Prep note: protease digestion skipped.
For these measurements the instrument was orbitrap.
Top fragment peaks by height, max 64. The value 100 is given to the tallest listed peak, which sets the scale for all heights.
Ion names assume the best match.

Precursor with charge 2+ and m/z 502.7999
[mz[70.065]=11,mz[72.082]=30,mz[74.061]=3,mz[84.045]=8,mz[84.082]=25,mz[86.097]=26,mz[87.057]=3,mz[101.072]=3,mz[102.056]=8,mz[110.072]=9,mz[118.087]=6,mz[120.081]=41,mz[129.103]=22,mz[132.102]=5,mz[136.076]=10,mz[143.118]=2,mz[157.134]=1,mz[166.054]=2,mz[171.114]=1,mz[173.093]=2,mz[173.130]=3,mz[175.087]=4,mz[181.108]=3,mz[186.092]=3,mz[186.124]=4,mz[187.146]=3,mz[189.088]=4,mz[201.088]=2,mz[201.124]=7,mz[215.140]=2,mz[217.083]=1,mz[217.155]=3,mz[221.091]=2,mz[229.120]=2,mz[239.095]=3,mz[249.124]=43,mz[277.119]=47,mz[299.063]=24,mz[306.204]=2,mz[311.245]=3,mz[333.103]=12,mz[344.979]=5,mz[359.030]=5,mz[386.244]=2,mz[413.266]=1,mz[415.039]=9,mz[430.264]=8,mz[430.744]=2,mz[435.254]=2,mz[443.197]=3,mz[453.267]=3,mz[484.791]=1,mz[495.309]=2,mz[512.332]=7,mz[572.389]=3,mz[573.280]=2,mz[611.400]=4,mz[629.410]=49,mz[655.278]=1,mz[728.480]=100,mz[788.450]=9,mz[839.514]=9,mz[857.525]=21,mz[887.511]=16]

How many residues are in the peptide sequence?
The peptide has 9 residues.

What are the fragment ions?
y1 +V = 118.09; y2 +V = 217.16; y5 +ARK = 572.39; y6 +G = 629.41; y7 +V = 728.48; y8 +E = 857.53; b2 +FE = 277.12; b7 = 788.45; b8 +V = 887.51; y8-H2O = 839.51; b8-H2O^2 = 435.25; a2 = 249.12; int. EV-CO = 201.12; int. EV = 229.12; int. GARK = 413.27; imm. V = 72.08; imm. E-H2O = 84.05; imm. K-NH3 = 84.08; imm. E = 102.06; imm. F = 120.08

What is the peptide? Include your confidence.
FEVGARKVV (prob. 0.99)